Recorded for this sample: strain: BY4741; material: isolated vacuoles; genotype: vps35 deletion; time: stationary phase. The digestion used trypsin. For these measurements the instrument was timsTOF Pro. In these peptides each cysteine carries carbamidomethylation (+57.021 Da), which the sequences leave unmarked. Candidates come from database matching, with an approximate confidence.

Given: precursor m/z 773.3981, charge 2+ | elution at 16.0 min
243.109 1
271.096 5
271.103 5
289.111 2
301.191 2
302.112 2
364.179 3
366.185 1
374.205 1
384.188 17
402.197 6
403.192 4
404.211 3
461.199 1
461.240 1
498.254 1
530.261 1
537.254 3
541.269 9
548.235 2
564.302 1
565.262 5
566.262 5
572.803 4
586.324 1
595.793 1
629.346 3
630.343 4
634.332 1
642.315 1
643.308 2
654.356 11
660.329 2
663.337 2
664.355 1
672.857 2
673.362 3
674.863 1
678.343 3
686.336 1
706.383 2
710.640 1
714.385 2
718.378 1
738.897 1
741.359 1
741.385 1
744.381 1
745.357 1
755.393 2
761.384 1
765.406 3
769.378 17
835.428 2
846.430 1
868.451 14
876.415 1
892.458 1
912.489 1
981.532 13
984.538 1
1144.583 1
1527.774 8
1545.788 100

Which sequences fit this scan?
NSSLYLVDLHGAEK 99%

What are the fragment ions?
* 271.103 = b3-H2O+
* 289.111 = b3+
* 374.205 = a4+
* 384.188 = b4-H2O+
* 402.197 = b4+
* 404.211 = y4+
* 541.269 = y5+
* 548.235 = b5-NH3+
* 565.262 = b5+
* 572.803 = y10++
* 629.346 = y11++
* 654.356 = y6+
* 660.329 = b6-H2O+
* 664.355 = y12-NH3++
* 672.857 = y12++
* 673.362 = y12++ iso1
* 678.343 = b6+
* 769.378 = y7+
* 868.451 = y8+
* 981.532 = y9+
* 1144.583 = y10+
* 1545.788 = parent+

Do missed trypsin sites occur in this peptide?
Missed sites: 0.